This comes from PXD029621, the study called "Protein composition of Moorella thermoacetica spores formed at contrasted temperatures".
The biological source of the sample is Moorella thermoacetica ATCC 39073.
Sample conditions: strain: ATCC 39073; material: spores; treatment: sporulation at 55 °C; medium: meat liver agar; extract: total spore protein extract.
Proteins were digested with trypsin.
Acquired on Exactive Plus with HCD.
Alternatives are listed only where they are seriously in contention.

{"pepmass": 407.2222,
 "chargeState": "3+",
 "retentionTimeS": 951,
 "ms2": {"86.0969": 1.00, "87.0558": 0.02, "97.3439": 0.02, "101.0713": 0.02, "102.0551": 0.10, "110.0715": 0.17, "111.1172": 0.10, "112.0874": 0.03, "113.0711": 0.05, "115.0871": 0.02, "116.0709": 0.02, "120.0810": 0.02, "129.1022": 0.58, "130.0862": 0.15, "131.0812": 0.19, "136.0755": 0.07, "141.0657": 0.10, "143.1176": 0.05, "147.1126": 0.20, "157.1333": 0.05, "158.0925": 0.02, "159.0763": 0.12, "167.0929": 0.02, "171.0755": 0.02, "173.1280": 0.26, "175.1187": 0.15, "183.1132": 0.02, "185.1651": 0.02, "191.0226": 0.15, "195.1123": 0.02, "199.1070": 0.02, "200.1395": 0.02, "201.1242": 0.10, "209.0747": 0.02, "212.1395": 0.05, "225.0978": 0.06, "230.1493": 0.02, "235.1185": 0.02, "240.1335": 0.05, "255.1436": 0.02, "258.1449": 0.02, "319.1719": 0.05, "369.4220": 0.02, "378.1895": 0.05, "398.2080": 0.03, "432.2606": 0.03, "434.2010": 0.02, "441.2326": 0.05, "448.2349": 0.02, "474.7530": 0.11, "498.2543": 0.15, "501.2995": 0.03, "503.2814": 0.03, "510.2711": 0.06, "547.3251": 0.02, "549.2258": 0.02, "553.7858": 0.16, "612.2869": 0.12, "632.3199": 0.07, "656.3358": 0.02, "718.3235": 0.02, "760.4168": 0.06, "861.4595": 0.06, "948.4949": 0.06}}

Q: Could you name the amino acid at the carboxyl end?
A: Lysine (K)

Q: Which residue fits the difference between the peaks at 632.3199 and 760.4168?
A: The peaks are 128.0969 apart, matching lysine (K) with residue mass 128.0950.

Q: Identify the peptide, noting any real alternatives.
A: ISASTKENLEK
Estimated probability: 99%

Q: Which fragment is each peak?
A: 147.1126 -> y1+ | 503.2814 -> y4+ | 632.3199 -> y5+ | 760.4168 -> y6+ | 861.4595 -> y7+ | 948.4949 -> y8+ | 474.7530 -> y8++ | 510.2711 -> y9++ | 553.7858 -> y10++ | 201.1242 -> b2+ | 129.1022 -> y1-H2O+ | 130.0862 -> y1-NH3+ | 258.1449 -> y2-H2O+ | 183.1132 -> b2-H2O+ | 173.1280 -> a2+ | 131.0812 -> int. SA-CO | 141.0657 -> int. SA-H2O | 159.0763 -> int. SA | 212.1395 -> int. TK-H2O | 230.1493 -> int. TK | 86.0969 -> immonium L/I | 87.0558 -> immonium N | 102.0551 -> immonium E

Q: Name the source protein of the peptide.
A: Rubrerythrin (Moth_1879, Q2RHB0), residues 76 to 86; it is shared, with other genes numbering 1.